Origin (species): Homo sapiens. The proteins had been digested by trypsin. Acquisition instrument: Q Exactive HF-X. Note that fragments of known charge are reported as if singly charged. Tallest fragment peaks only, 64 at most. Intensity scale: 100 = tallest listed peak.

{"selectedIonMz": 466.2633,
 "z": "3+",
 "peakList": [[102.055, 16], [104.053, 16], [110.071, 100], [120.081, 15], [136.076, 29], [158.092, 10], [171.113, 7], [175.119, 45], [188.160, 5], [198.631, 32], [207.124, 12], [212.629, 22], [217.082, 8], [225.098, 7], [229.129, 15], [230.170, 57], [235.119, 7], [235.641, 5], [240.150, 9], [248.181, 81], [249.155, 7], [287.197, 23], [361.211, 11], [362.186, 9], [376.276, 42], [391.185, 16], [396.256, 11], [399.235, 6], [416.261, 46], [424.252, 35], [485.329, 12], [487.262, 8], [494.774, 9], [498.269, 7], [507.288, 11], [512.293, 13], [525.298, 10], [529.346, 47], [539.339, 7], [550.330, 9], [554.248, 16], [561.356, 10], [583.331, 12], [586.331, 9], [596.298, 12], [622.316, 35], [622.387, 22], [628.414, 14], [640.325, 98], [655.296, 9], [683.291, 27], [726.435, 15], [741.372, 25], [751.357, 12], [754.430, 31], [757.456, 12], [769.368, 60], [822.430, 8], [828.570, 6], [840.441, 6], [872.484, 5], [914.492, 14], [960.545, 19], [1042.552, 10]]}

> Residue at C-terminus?
Arginine, i.e. R.

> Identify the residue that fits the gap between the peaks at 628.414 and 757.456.
The observed gap, 129.042, agrees with the residue mass of glutamate (E), 129.043.

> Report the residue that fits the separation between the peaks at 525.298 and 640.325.
The gap is 115.027, which matches aspartate (D), residue mass 115.027.

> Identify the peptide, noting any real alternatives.
[+229.1629]-GHTDEVLGLAR
Reliability: near certain, 99%

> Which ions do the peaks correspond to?
y1 (175.119), y4 (416.261), y5 (529.346), y6 (628.414), y7 (757.456), y8 (872.484), b2 (424.252), b2^2 (212.629), b3 (525.298), b4 (640.325), b5 (769.368), y1-NH3 (158.092), y2-NH3 (229.129), y4-NH3 (399.235), b3-H2O (507.288), b4-H2O (622.316), b5-H2O (751.357), a2 (396.256), a5 (741.372), internal LG (171.113), internal TD (217.082), immonium E (102.055), immonium H (110.071), whole tag (230.170)

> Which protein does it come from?
Tetratricopeptide repeat protein 22 (TTC22, Q5TAA0), residues 523 to 533.